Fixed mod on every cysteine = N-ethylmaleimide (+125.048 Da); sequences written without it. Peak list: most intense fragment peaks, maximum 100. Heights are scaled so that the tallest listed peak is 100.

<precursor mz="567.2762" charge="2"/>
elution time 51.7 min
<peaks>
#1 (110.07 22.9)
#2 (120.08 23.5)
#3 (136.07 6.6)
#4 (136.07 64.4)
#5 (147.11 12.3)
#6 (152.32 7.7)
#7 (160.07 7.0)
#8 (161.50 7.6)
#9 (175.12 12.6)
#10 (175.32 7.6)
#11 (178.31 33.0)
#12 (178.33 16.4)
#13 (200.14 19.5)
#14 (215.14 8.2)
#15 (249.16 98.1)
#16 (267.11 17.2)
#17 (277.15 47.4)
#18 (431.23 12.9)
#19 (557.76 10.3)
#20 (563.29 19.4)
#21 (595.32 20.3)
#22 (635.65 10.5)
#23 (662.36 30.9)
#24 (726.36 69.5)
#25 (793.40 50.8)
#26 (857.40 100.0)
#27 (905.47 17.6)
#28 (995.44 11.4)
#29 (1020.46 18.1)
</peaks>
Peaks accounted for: 136.07: imm(Y); 175.12: y1; 249.16: a2; 277.15: b2; 563.29: y4; 662.36: y5-CH4SO; 726.36: y5; 793.40: y6-CH4SO; 857.40: y6; 1020.46: y7
Putative IDs:
* LYMYQLM(+15.99)R | 0.99
Mods: oxidation on M7; Formula: C51H80N12O13S2; Cleavages seen: 5 of 7; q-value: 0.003

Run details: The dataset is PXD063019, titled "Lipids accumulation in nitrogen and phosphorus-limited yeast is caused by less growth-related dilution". Species in the dataset: Yarrowia lipolytica and Rhodotorula toruloides. Conditions of this sample: strain: IFO0880; material: cells; method: label-free data-dependent acquisition, Orbitrap Fusion Lumos. enzyme=trypsin. Fragmentation technique: HCD.